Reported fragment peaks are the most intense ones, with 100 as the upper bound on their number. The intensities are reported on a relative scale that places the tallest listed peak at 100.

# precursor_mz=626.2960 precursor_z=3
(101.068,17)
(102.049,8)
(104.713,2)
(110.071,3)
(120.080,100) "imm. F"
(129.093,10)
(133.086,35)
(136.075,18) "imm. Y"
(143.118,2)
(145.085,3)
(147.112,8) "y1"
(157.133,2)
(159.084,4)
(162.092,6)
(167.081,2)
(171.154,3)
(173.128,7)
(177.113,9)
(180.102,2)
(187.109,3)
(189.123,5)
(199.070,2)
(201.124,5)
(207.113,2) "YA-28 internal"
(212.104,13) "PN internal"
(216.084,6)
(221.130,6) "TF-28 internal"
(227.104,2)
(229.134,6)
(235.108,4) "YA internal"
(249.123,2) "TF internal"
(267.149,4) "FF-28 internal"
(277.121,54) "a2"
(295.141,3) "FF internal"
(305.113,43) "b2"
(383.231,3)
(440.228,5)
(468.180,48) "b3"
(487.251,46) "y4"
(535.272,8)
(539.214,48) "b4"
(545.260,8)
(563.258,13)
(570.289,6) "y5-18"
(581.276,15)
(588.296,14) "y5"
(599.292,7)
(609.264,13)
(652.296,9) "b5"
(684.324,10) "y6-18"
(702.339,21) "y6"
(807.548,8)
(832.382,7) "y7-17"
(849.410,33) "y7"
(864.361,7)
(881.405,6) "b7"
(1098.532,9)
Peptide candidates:
  [Delta:H(2)C(2)]-DYYALQTFFNTPNEK | fairly high
Mods: an acetaldehyde adduct on the N-terminus | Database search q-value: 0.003 | Order not fixed by the main ion series: D1-Y2, Q6-T7, P12-E14

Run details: The peptides come from proteins digested with trypsin.